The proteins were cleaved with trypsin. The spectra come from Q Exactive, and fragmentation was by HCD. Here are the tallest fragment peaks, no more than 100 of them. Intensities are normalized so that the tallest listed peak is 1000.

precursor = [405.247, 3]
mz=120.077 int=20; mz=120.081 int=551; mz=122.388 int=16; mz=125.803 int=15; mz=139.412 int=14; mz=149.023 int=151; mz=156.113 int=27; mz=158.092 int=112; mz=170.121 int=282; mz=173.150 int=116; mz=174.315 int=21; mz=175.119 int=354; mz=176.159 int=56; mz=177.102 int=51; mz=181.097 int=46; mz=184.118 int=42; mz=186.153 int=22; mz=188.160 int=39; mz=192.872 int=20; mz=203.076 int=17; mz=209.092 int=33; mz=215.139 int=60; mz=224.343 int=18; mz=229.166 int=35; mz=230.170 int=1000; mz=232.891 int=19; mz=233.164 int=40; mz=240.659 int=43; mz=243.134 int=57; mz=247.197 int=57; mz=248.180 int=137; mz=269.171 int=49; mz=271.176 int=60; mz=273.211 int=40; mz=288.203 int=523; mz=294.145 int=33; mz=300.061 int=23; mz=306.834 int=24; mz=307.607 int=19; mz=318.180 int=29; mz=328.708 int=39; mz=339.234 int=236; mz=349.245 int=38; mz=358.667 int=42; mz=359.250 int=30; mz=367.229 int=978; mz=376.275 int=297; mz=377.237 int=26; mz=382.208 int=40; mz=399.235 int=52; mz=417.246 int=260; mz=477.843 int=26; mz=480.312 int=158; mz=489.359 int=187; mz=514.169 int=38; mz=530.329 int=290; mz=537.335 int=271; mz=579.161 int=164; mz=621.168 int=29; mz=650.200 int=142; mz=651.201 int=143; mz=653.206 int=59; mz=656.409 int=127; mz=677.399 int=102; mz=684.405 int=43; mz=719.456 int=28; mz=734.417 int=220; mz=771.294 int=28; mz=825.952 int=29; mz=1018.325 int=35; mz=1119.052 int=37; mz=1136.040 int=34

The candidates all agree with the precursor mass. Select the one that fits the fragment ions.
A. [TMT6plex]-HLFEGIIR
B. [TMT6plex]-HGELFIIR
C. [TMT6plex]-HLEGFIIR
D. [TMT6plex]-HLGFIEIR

(D)
In terms of matched b and y ions, the counts are 7 for A, 4 for B, 7 for C and 13 for D.

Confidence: 0.99
Fragment annotation: 120.081 [immonium F], 158.092 [y1-NH3], 175.119 [y1], 184.118 [b1^2+], 215.139 [internal IE-CO], 230.170 [cleaved tag], 240.659 [b2^2+], 243.134 [internal IE], 269.171 [b3^2+], 271.176 [y2-NH3], 288.203 [y2], 318.180 [internal LGF], 339.234 [a1], 367.229 [b1], 399.235 [y3-H2O], 417.246 [y3], 480.312 [b2], 530.329 [y4], 537.335 [b3], 656.409 [a4], 677.399 [y5], 684.405 [b4], 734.417 [y6]